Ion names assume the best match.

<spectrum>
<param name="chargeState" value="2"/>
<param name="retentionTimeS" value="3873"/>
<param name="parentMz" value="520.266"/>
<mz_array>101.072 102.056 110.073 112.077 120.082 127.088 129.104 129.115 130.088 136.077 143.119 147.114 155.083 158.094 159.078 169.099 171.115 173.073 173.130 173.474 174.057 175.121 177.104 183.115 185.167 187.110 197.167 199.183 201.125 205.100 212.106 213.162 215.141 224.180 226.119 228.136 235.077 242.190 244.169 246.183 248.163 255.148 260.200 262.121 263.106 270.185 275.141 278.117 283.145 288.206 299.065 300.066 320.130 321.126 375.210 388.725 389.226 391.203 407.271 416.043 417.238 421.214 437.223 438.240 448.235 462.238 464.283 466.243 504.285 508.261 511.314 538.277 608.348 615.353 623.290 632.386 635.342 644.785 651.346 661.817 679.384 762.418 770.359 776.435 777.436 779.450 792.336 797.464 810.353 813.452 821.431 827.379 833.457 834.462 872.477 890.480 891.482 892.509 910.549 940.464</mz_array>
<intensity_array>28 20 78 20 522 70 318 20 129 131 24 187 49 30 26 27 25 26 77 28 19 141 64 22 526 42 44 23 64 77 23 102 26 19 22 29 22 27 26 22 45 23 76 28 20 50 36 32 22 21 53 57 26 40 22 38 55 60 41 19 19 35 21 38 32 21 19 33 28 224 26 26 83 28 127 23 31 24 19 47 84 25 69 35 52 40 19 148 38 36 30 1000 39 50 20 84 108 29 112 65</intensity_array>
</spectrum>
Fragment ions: 120.082: Imm-F | 129.115: Imm-R | 143.119: internal IG-CO | 158.094: y1-NH3 | 171.115: internal IG | 175.121: y1 | 177.104: internal GF-CO | 185.167: a2 | 205.100: internal GF | 213.162: b2 | 242.190: a3 | 263.106: internal FD | 270.185: b3 | 320.130: internal GFD | 321.126: y2-NH3 | 437.223: y3 | 508.261: y4 | 623.290: y5 | 770.359: y6 | 810.353: y7-NH3 | 827.379: y7 | 940.464: y8
Ranking:
  VIGFDAVM[+31.9898]R, probability 90%
Share of listed intensity explained: 47%
Cleavages seen: 7 of 8
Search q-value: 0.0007
Residues whose order the peaks leave open: V7-M8

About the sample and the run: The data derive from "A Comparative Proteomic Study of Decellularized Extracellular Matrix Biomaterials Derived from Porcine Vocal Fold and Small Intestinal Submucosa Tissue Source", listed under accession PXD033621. The sample analysed here came from Sus scrofa. Recorded for this sample: material: small intestinal submucosa; treatment: decellularized (commercial). Protease: trypsin. Analysis was carried out on Orbitrap Fusion.